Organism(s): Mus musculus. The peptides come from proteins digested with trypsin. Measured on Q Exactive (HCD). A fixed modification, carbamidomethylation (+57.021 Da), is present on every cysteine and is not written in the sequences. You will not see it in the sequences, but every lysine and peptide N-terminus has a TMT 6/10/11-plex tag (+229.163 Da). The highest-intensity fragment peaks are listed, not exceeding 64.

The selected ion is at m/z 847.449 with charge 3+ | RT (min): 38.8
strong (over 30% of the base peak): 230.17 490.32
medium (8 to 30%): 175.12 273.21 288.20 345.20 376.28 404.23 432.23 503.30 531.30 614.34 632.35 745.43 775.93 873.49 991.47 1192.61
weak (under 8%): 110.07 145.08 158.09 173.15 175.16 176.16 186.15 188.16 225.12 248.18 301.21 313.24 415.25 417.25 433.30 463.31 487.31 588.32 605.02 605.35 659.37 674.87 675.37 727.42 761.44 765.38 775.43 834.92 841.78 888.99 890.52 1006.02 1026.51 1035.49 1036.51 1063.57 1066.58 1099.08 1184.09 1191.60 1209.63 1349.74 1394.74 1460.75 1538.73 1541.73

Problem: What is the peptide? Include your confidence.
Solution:
1. DSVTLQW[+3.9949]EKPECDGGK, 0.90

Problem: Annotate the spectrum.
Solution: 376.28 y1 | 433.30 y2 | 490.32 y3 | 605.35 y4 | 765.38 y5 | 991.47 y7 | 674.87 y8(2+) | 345.20 b1 | 432.23 b2 | 531.30 b3 | 632.35 b4 | 745.43 b5 | 873.49 b6 | 1063.57 b7 | 1192.61 b8 | 775.43 b9(2+) | 588.32 y4-NH3 | 1460.75 y9-NH3 | 614.34 b4-H2O | 727.42 b5-H2O | 404.23 a2 | 503.30 a3 | 487.31 int(EK) | 230.17 intact tag | 675.37 y8(2+) M+1 | 775.93 b9(2+) M+1

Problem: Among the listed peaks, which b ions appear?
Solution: b1, b2, b3, b4, b5, b6, b7, b8 and b9.

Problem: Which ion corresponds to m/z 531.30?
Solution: m/z: 531.30 | Ion: b3 | Description: the first 3 residues (DSV), charge 1+

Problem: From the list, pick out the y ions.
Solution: y1, y2, y3, y4, y5, y7 and y8.